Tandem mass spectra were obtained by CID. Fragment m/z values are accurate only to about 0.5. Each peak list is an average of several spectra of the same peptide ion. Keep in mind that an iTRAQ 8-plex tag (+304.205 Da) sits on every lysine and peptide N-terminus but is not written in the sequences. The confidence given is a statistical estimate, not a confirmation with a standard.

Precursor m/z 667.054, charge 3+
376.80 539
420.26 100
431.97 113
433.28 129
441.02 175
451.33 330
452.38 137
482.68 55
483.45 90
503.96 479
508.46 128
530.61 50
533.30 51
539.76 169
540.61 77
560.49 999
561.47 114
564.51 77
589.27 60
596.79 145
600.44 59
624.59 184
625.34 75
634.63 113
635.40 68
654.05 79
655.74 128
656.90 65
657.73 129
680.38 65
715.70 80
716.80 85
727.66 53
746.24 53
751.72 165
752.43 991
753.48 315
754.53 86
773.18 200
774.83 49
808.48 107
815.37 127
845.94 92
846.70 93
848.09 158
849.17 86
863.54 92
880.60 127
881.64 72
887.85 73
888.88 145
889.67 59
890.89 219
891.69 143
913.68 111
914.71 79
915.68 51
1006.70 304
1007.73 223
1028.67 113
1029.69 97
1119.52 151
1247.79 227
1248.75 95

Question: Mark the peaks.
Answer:
y4²⁺ 376.80
b1 433.28
y5²⁺ 441.02
y1 451.33
y1 M+1 452.38
b6²⁺ 503.96
y2 508.46
b2 530.61
b7²⁺ 560.49
y8²⁺ 589.27
b8²⁺ 624.59
y4 752.43
y4 M+1 753.48
y5-NH3 863.54
y5 880.60
y5 M+1 881.64
b6 1006.70
b6 M+1 1007.73
b7 1119.52
b8 1247.79
b8 M+1 1248.75

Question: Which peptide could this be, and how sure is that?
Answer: QPEYLAIQPFGK
Certainty: confident, 99%

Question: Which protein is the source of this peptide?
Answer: Glutathione S-transferase F10 (GSTF10, P42761), residues 41 to 52.

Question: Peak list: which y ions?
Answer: y1, y2, y4, y5 and y8.

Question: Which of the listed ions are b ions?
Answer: b1, b2, b6, b7 and b8.